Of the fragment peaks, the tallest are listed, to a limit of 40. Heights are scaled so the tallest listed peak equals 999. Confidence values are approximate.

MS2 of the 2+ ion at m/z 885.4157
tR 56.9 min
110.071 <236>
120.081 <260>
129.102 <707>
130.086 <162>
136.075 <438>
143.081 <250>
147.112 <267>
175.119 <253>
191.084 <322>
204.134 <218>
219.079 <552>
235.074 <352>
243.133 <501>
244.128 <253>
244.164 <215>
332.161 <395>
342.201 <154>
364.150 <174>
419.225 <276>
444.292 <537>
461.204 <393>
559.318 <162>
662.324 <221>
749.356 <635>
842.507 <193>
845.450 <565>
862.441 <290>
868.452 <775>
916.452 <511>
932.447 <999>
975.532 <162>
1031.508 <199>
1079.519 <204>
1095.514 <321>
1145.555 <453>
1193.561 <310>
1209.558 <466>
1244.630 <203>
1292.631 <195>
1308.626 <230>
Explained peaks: 136.075 immonium Y, 175.119 y1, 191.084 a2, 219.079 b2, 332.161 b3, 342.201 internal LEV, 444.292 y4, 461.204 b4, 559.318 y5, 868.452 y8-CH4SO, 932.447 y8, 1031.508 y9-CH4SO, 1095.514 y9, 1145.555 y10-CH4SO, 1209.558 y10, 1244.630 y11-CH4SO, 1308.626 y11
Proposed peptides:
1) SMLEVNYPM(ox)EN(deam)GIVR isolated at M+1, highly likely, 90%
PTMs: oxidation on M9 and deamidation on N11
Chemical formula: C75H121N19O26S2
Bonds covered: 9 of 14
Neutral mass: 1768.817 Da (M+1 peak)
Order not fixed by the main ion series: S1-M2, P8-E10, G12-V14

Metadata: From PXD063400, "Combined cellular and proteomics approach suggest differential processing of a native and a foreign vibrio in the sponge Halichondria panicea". The proteins underwent trypsin digestion. Fragmentation: HCD; instrument: Q Exactive Plus.